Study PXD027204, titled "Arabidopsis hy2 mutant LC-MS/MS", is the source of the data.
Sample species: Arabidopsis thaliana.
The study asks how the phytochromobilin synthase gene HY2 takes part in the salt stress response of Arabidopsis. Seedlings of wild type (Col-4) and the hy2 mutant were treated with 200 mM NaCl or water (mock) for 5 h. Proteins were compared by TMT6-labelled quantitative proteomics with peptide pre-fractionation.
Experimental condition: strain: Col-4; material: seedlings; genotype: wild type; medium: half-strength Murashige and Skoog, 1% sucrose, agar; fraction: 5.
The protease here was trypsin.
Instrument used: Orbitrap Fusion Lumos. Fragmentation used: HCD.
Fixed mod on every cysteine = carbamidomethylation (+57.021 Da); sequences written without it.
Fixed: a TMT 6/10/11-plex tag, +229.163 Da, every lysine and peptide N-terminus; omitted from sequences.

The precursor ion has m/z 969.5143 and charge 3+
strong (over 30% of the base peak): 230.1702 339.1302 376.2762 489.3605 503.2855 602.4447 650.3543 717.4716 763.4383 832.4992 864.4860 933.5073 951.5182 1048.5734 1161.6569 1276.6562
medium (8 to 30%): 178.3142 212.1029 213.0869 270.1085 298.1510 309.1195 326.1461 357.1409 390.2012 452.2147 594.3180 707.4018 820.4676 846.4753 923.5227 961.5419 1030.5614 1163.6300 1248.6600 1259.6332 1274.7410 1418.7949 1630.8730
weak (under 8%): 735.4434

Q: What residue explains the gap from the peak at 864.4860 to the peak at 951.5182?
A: The spacing of 87.0322 matches serine (S), whose residue mass is 87.0320.

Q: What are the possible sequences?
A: CIFLTSPNNPDGSIISEDDLLK, 99%

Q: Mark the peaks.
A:
376.2762 y1
489.3605 y2
602.4447 y3
717.4716 y4
832.4992 y5
961.5419 y6
1161.6569 y8
1274.7410 y9
1418.7949 y11
1630.8730 y13
390.2012 b1
503.2855 b2
650.3543 b3
763.4383 b4
864.4860 b5
951.5182 b6
1048.5734 b7
1276.6562 b9
846.4753 b5-H2O
933.5073 b6-H2O
1030.5614 b7-H2O
1259.6332 b9-NH3
735.4434 a4
923.5227 a6
1248.6600 a9
212.1029 int PN
213.0869 int PD
270.1085 int PDG
326.1461 int PNN
357.1409 int PDGS
230.1702 cleaved tag

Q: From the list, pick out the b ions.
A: b1, b2, b3, b4, b5, b6, b7 and b9.

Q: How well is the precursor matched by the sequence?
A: The theoretical value, m/z 969.5122, yields a relative error of +2.1 ppm.